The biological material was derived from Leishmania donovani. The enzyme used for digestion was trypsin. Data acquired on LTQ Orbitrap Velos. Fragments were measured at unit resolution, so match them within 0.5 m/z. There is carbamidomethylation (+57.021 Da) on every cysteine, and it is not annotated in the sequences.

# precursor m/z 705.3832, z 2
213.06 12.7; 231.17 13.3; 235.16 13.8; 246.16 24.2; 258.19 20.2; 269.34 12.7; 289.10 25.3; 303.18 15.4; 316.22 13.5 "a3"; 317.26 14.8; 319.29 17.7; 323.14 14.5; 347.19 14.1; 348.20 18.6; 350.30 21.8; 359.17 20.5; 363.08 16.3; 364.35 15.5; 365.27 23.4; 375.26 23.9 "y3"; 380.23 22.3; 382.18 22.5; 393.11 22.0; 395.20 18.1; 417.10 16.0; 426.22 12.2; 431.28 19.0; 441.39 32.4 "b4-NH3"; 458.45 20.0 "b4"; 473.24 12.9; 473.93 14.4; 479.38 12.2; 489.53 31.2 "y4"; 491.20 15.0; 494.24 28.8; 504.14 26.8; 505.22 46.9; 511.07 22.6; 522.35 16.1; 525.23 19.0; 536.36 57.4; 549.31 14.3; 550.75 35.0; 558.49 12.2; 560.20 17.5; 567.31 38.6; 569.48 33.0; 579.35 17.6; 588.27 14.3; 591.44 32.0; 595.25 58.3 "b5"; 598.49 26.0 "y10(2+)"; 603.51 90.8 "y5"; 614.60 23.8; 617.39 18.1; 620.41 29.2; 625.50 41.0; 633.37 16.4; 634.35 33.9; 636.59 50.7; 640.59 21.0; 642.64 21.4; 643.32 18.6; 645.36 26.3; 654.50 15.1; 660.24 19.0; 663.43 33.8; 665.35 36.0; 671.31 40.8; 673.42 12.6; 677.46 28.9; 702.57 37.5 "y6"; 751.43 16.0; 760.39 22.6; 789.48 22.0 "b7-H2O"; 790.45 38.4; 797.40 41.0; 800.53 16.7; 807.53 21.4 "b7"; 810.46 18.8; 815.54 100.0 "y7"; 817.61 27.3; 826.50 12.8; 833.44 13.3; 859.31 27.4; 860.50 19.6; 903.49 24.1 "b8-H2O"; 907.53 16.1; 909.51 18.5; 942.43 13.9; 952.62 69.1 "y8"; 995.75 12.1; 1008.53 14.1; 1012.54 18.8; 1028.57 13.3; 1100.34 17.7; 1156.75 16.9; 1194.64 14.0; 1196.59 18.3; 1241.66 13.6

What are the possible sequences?
  TLENHIVNNLSR - high, 99%

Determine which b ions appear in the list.
b4, b5 and b7.